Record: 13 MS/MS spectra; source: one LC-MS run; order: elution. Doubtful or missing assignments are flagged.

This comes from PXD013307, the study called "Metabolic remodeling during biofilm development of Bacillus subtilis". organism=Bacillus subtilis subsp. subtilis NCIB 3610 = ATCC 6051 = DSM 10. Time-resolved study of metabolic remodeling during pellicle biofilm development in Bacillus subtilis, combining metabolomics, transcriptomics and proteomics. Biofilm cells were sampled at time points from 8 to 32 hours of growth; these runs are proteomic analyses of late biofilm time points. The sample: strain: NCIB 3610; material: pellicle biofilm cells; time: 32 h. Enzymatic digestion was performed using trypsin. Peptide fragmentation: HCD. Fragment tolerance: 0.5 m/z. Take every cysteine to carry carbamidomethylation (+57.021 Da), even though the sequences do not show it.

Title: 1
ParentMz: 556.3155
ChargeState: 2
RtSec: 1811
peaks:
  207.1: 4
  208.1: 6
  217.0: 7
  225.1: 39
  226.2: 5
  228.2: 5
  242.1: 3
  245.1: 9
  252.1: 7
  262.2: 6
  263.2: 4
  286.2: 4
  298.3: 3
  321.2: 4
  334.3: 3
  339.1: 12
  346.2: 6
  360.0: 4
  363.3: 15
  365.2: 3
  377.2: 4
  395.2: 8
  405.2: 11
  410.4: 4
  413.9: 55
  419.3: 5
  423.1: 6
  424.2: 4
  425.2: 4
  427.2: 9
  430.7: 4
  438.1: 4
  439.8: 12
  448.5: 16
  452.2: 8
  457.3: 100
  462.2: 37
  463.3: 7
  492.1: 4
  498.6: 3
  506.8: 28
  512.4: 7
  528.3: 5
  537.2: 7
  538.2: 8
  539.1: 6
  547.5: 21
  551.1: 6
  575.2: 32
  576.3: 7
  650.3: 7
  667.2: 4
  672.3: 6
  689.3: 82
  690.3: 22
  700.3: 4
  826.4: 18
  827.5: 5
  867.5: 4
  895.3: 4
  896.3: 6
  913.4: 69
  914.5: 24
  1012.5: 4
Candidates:
1) VVSHNIVTSR (confidence 99%)
Intensity explained: 71%; Backbone bonds with an ion: 8 of 9; Order not fixed by the main ion series: S9-R10
Interpreted peaks:
245.1,y2-NH3
262.2,y2
286.2,b3
346.2,y3-NH3
363.3,y3
395.2,a4
405.2,b4-H2O
413.9,y7++
423.1,b4
457.3,y8++
462.2,y4
463.3,y4 iso1
506.8,y9++
537.2,b5
547.5,precursor-H2O++
575.2,y5
576.3,y5 iso1
650.3,b6
672.3,y6-NH3
689.3,y6
690.3,y6 iso1
826.4,y7
827.5,y7 iso1
895.3,y8-H2O
913.4,y8
914.5,y8 iso1
1012.5,y9

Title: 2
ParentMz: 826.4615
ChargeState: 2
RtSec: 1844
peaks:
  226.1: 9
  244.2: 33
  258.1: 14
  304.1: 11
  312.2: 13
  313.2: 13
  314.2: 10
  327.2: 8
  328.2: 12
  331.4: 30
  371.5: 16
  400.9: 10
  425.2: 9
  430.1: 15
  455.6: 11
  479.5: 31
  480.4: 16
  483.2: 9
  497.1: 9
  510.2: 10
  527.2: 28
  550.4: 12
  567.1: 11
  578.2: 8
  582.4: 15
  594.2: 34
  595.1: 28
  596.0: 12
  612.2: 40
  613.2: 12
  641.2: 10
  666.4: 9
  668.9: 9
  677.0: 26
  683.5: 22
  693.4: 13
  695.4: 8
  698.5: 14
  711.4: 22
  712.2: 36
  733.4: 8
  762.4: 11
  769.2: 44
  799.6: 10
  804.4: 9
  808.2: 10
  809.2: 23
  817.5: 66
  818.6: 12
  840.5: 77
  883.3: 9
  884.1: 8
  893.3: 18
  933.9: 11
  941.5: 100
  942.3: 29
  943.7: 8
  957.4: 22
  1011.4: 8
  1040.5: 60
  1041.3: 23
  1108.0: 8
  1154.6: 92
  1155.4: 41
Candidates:
1) EGLK(but)NVTAGANPVGVR (confidence 90%)
Intensity explained: 63%; Backbone bonds with an ion: 12 of 15; Order not fixed by the main ion series: E1-G2, G14-R16
Interpreted peaks:
313.2,y3-H2O
331.4,y3
430.1,y4
510.2,y5-NH3
527.2,y5
578.2,y12++
594.2,b5-H2O
612.2,b5
613.2,b5 iso1
641.2,y6
677.0,y13++
683.5,a6
693.4,b6-H2O
695.4,y7-NH3
711.4,b6
712.2,y7
733.4,y14++
769.2,y8
817.5,precursor-H2O++
840.5,y9
883.3,b8
941.5,y10
942.3,y10 iso1
1011.4,b10
1040.5,y11
1154.6,y12
1155.4,y12 iso1

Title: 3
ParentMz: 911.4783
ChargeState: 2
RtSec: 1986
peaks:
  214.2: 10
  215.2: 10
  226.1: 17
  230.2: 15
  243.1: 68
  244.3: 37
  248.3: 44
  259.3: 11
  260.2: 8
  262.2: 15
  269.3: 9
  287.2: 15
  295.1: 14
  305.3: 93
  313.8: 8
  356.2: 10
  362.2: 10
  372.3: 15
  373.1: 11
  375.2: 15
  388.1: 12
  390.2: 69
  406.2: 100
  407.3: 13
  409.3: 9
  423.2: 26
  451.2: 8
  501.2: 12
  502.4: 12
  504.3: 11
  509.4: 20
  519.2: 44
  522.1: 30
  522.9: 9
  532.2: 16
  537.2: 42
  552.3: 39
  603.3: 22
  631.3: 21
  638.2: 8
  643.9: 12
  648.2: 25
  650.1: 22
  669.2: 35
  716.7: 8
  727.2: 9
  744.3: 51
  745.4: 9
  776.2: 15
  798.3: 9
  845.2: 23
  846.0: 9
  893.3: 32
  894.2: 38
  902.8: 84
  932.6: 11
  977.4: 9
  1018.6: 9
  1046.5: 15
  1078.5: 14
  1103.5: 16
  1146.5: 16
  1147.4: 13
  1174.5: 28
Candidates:
1) RFNNVLTSNGAEITGTK (confidence 99%)
Intensity explained: 56%; Backbone bonds with an ion: 12 of 16; Order not fixed by the main ion series: R1-N4, T16-K17
Interpreted peaks:
248.3,y2
287.2,b2-NH3 or y3-H2O
305.3,y3
388.1,y4-H2O
390.2,a3
406.2,y4
407.3,y4 iso1
501.2,y5-H2O
504.3,a4
519.2,y5
532.2,b4
552.3,b10++
603.3,a5
631.3,b5
648.2,y6
744.3,b6
745.4,b6 iso1
776.2,y8
845.2,b7
846.0,b7 iso1
902.8,precursor-H2O++
932.6,b8
977.4,y10
1046.5,b9
1078.5,y11
1103.5,b10
1174.5,b11

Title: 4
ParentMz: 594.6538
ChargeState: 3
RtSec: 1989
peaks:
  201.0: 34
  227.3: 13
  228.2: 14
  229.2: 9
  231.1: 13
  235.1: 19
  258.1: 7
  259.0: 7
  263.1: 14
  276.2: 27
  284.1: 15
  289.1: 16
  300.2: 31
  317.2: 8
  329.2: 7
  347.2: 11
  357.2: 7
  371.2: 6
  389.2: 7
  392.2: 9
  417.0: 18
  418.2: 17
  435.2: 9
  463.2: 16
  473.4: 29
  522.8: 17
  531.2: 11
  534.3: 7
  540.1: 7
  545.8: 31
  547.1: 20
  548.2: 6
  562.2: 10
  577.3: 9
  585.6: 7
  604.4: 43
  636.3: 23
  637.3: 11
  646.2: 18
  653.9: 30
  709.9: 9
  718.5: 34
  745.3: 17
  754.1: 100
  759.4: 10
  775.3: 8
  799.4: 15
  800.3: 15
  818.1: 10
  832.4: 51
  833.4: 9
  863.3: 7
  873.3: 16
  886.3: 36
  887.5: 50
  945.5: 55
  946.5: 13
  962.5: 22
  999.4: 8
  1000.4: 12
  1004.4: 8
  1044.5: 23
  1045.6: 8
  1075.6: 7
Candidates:
1) FKAEVYVLSK(but)EEGGR (confidence 30%)
Interpreted peaks:
258.1,b2-H2O
276.2,b2
289.1,y3
329.2,b3-H2O
347.2,b3
417.0,y7++
418.2,y4
473.4,y8++
522.8,y9++
545.8,y14+++
547.1,y5
548.2,y5 iso1
604.4,y10++
653.9,y11++
718.5,y12++
745.3,y6
754.1,y13++
818.1,y14++
832.4,y7
833.4,y7 iso1
945.5,y8
946.5,y8 iso1
1044.5,y9
1045.6,y9 iso1

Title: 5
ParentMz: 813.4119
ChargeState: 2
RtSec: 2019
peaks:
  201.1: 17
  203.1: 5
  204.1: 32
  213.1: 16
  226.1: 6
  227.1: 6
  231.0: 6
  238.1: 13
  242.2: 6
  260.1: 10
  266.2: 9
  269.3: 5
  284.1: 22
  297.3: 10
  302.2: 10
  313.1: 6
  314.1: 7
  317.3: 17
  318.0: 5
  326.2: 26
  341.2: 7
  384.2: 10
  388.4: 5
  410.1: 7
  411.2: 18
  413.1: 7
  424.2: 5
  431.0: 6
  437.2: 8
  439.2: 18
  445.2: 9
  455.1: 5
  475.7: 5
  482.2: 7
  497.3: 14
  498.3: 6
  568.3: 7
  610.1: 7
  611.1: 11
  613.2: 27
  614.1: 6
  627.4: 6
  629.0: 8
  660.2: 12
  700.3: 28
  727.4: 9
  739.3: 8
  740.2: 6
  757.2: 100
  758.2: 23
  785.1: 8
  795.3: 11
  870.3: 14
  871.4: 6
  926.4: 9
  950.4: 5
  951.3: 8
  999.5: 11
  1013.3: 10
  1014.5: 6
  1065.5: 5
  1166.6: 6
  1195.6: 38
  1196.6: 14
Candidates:
1) GDSVTTDHISPAGAIGK (confidence 99%)
Intensity explained: 27%; Backbone bonds with an ion: 10 of 16; Order not fixed by the main ion series: G1-D2, V4-T5, H8-I9, P11-A12, G13-A14, G16-K17
Interpreted peaks:
204.1,y2
242.2,b3-H2O
260.1,b3
317.3,y3
341.2,b4-H2O
445.2,y5
475.7,y10++
613.2,y7
614.1,y7 iso1
700.3,y8
727.4,y15++
795.3,b8-H2O
926.4,b9
950.4,y10
1013.3,b10
1014.5,b10 iso1
1065.5,y11
1166.6,y12

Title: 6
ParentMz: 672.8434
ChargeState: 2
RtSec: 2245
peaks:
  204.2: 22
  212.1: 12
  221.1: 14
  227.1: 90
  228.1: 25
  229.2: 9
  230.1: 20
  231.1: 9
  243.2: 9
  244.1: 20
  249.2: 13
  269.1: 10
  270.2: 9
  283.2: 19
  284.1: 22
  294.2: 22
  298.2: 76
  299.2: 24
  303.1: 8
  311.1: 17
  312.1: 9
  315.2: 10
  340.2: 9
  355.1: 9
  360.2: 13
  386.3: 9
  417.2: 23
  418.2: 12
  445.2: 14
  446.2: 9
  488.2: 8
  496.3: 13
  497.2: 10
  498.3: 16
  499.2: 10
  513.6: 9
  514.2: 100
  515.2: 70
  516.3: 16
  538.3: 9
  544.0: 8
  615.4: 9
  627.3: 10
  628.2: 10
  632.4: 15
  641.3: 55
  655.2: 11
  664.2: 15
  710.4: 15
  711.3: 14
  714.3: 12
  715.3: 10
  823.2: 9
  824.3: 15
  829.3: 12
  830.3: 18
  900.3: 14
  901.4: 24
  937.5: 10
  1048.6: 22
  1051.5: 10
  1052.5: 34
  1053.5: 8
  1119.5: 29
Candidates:
1) PEAFADSLPGGVGK (confidence 99%)
Intensity explained: 36%; Backbone bonds with an ion: 10 of 13; Order not fixed by the main ion series: P1-E2, P9-G10, G13-K14
Interpreted peaks:
204.2,y2
227.1,b2
298.2,b3
303.1,y3
360.2,y4
417.2,y5 or a4
445.2,b4
488.2,a5
496.3,y6-H2O
498.3,b5-H2O
514.2,y6
516.3,b5
627.3,y7
714.3,y8
829.3,y9

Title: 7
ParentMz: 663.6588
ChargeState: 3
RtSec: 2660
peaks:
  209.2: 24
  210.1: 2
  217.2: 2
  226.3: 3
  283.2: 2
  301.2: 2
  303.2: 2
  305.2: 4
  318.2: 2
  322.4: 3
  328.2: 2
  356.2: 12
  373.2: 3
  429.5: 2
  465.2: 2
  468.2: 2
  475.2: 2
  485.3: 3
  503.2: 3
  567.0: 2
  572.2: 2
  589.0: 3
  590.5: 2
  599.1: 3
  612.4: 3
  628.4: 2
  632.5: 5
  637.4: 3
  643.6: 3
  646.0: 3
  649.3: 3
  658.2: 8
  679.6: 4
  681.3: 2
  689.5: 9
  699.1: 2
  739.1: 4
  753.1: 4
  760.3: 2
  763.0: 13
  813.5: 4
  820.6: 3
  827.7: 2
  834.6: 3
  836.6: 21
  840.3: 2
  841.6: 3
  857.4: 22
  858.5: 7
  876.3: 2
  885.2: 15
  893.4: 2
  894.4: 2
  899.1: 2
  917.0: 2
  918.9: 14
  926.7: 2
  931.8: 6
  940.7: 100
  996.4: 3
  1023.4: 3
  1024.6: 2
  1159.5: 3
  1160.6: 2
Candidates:
1) HT(-h2o)PFFSNYRPQFYFR (confidence 90%)
Intensity explained: 35%; Backbone bonds with an ion: 10 of 14; Order not fixed by the main ion series: H1-T2, Y8-R9, P10-Q11, F14-R15
Interpreted peaks:
305.2,y2-NH3
322.4,y2
429.5,y6++
465.2,b4
485.3,y3
567.0,b9++
589.0,y8++
612.4,b5
632.5,y4
646.0,y9++
679.6,b11++
689.5,y10++
753.1,b12++
763.0,y11++
813.5,b7
834.6,b13++
836.6,y12++
857.4,y6
858.5,y6 iso1
885.2,y13++

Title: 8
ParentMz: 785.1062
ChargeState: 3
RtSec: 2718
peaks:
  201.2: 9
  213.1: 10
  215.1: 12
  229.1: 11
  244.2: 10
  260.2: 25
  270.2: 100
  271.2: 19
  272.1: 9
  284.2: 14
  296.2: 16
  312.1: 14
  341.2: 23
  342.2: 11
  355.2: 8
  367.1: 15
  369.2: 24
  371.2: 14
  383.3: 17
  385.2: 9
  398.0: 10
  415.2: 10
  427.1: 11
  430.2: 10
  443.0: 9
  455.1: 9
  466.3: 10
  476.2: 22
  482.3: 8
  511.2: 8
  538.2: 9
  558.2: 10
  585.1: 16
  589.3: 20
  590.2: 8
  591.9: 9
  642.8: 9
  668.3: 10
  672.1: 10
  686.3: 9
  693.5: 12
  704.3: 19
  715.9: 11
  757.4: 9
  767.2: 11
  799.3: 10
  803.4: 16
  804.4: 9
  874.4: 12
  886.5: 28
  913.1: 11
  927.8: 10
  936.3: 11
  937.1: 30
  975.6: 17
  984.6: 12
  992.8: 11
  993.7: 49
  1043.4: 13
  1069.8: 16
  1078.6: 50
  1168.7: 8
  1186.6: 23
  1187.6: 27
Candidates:
1) VVAVLTGNGLKDPNTAVDISEIK (confidence 99%)
Intensity explained: 40%; Backbone bonds with an ion: 13 of 22; Order not fixed by the main ion series: T6-L10, K11-D12, P13-N14, S20-E21, I22-K23
Interpreted peaks:
260.2,y2
270.2,b3
341.2,a4
369.2,b4
371.2,y3-H2O
476.2,y4
482.3,b5
589.3,y5
590.2,y5 iso1
704.3,y6
715.9,y13++
803.4,y7
804.4,y7 iso1
874.4,y8
975.6,y9
1078.6,y21++
1186.6,y11

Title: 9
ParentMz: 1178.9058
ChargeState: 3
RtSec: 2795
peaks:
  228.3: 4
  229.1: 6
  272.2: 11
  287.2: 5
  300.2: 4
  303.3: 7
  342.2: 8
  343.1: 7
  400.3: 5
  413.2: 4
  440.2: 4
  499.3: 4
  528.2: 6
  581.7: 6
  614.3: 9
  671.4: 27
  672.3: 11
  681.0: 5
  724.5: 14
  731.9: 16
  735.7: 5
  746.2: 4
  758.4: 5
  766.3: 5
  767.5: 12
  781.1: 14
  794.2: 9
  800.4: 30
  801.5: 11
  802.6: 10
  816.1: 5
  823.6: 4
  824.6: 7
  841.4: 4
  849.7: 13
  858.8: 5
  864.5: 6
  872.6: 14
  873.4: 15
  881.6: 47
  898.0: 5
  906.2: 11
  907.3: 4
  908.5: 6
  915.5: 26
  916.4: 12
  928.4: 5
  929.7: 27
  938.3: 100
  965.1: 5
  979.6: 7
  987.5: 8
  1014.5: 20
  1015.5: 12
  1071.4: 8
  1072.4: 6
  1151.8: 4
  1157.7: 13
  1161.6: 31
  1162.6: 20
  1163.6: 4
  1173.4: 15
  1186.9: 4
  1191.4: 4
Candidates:
1) SAIANAEHNYEM(ox)DANNLVISQAFVDEGPTLKR as its M+1 isotope (confidence 85%)
Intensity explained: 64%; Backbone bonds with an ion: 18 of 31; Order not fixed by the main ion series: S1-I3, A4-A6, E7-H8, N9-Y10, E11-D13, Q21-A22, P28-L30, K31-R32
Interpreted peaks:
272.2,b3
303.3,y2
440.2,b5-NH3
499.3,y4-H2O
528.2,b6
614.3,y5
671.4,y6
672.3,y6 iso1
681.0,y12++
724.5,y13++
731.9,b13++
767.5,b14++
781.1,y14++
794.2,b8
800.4,y7
801.5,y7 iso1
881.6,b16++
915.5,y8
916.4,y8 iso1
938.3,b17++
987.5,b18++
1014.5,y9
1015.5,y9 iso1
1071.4,b10
1072.4,b10 iso1
1161.6,y10
1162.6,y10 iso1

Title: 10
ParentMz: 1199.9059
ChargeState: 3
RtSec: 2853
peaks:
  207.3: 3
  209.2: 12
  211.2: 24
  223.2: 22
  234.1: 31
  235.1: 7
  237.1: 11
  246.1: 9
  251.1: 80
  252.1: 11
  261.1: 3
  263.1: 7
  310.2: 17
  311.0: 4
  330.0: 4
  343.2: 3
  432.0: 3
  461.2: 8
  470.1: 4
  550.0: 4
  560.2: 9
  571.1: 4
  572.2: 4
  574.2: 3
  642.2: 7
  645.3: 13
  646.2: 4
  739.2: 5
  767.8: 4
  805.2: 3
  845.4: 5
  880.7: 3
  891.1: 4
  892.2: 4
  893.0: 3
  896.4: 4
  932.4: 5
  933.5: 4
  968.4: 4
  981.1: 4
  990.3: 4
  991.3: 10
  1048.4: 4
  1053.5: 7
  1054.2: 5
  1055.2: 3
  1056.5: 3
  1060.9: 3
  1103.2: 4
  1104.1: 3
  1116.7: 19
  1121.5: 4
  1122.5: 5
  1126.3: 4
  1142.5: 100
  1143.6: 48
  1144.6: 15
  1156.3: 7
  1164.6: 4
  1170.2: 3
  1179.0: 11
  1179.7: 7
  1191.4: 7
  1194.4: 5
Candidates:
1) LHPLVCTAYNADFDGDQMAVHVPLSAEAQAEAR as its M+1 isotope (confidence 85%)
Intensity explained: 53%; Backbone bonds with an ion: 9 of 32; Order not fixed by the main ion series: L1-H2, P3-L4, V5-D12, F13-V22, P23-L24, A26-E27, Q29-E31, A32-R33
Interpreted peaks:
223.2,a2
234.1,b2-NH3
246.1,y2
251.1,b2
461.2,b4
574.2,y5
645.3,y6
646.2,y6 iso1
845.4,y8
932.4,y9
1121.5,y21++
1142.5,y11
1143.6,y11 iso1
1179.0,y22++ or b21++

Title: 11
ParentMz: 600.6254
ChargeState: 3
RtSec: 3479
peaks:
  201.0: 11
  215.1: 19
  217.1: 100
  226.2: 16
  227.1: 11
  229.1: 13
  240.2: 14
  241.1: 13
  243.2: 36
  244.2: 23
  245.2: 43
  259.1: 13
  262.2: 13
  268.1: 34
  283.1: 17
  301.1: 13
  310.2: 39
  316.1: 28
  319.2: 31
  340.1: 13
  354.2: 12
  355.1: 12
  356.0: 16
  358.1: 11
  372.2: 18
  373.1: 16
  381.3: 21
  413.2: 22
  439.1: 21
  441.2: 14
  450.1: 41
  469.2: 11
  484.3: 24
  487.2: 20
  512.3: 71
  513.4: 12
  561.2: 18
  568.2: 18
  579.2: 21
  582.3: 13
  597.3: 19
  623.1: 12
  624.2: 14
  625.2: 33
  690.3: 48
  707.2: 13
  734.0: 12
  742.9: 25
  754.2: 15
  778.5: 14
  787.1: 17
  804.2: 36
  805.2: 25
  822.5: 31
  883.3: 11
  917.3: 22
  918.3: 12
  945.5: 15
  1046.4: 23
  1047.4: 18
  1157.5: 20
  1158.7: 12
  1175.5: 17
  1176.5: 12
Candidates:
1) MIAPVLEELD(-h2o)QEMGDK (confidence 85%)
Intensity explained: 47%; Backbone bonds with an ion: 13 of 15; Order not fixed by the main ion series: M1-I2, D15-K16
Interpreted peaks:
217.1,a2
245.2,b2
262.2,y2
301.1,y3-H2O
316.1,b3
319.2,y3
354.2,y6++
413.2,b4
450.1,y4
512.3,b5
513.4,b5 iso1
561.2,y5-H2O
579.2,y5
707.2,y6
742.9,y13++
778.5,y14++
804.2,y7
883.3,b8
917.3,y8
918.3,y8 iso1
1046.4,y9
1047.4,y9 iso1
1157.5,y10-H2O
1175.5,y10
1176.5,y10 iso1

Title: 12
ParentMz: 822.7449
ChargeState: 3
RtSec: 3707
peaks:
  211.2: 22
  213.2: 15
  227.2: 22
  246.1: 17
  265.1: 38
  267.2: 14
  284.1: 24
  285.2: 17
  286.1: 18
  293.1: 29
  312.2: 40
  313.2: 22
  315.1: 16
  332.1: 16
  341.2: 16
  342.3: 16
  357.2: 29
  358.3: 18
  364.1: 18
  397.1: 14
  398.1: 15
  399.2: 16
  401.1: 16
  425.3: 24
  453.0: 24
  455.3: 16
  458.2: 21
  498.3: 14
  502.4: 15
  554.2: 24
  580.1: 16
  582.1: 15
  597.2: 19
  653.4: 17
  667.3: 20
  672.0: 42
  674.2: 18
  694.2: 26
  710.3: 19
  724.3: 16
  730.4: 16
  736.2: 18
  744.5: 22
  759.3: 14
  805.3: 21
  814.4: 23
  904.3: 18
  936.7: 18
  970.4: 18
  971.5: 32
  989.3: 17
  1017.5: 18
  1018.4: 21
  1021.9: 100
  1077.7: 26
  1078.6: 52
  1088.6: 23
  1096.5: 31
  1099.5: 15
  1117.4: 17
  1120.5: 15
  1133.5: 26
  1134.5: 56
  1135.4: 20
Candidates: no peptide assigned

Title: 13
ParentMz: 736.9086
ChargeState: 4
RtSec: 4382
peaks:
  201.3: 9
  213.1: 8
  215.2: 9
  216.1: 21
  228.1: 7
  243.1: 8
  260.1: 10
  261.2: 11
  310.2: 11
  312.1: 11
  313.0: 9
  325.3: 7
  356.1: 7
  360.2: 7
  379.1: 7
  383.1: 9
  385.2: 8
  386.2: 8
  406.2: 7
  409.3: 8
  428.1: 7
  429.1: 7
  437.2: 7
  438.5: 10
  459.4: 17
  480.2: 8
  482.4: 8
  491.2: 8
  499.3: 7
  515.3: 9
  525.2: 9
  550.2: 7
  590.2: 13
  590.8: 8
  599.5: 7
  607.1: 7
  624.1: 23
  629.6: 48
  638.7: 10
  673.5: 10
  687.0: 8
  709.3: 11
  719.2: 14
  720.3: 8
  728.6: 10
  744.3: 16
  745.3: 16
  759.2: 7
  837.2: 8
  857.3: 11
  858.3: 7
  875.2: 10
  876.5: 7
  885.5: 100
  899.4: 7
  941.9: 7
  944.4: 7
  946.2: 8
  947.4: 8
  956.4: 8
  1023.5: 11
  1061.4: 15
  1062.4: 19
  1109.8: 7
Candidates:
1) LTNGIEVTAYIPGIGHN(deam)LQEHSVVLIR (confidence 65%)
2) LTNGIEVTAYIPGIGHNLQ(deam)EHSVVLIR (confidence 10%)
3) LTNGIEVTAYIPGIGHNLQEHSVVLIR as its M+1 isotope (confidence 5%)
Interpreted peaks under the best match:
201.3,y3++
215.2,b2
312.1,b3-NH3
482.4,y4-H2O or b5-NH3
499.3,b5
590.8,y16+++
599.5,y5
837.2,y15++
885.5,y16++
899.4,b9
941.9,y17++
1023.5,y18++
1061.4,b20++
1062.4,b10
1109.8,y20++